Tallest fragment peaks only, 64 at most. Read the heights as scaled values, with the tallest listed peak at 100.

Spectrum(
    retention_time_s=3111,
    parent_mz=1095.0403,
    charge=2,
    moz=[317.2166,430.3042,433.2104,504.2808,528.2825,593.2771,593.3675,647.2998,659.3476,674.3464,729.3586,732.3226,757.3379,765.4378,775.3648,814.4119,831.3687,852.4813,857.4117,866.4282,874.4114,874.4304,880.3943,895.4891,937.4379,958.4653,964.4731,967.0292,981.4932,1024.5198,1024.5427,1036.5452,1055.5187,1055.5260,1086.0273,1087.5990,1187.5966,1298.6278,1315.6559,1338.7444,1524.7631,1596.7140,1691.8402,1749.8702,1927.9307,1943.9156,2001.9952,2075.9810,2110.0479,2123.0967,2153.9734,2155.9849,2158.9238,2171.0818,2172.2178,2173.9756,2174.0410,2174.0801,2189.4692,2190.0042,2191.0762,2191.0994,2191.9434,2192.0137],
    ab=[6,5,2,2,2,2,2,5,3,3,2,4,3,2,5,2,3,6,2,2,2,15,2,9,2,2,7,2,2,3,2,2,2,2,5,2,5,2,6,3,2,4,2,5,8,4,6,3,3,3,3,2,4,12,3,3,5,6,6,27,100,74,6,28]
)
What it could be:
1. LGVDFDQVQYESNTYILGK (confidence 99%)
Modified residues: none; Calculated monoisotopic mass: 2188.0688 Da; Precursor mass error: -1.3 ppm; Explained intensity: 18%; Bond coverage: 10 of 18; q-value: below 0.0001; Protein: Arginine--tRNA ligase (argS, A0A3M7TKI0); Protein positions: 264-282; Species: Chryseobacterium nematophagum; Measured neutral mass: 2188.066 Da; Stretches of unproven order: G2-D6, S12-T14, L17-K19
Peak assignments:
- y3, 317.22
- y4, 430.30
- y5, 593.37
- b6, 647.30
- b7-H2O, 757.34
- b7, 775.36
- b8-NH3, 857.41
- b8, 874.43
- y8, 895.49
- y9, 1024.52
- prec-H2O^2, 1086.03
- y10, 1187.60
- y11-NH3, 1298.63
- y11, 1315.66
- y13-H2O, 1524.76
- b14, 1596.71
- y18, 2075.98

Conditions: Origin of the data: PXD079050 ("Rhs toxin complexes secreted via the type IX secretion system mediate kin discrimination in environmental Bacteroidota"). Source species: Chryseobacterium nematophagum. The sample: material: culture supernatant (secreted proteins); time: overnight culture; extract: TCA precipitation. Digestion: trypsin. MS used: timsTOF HT.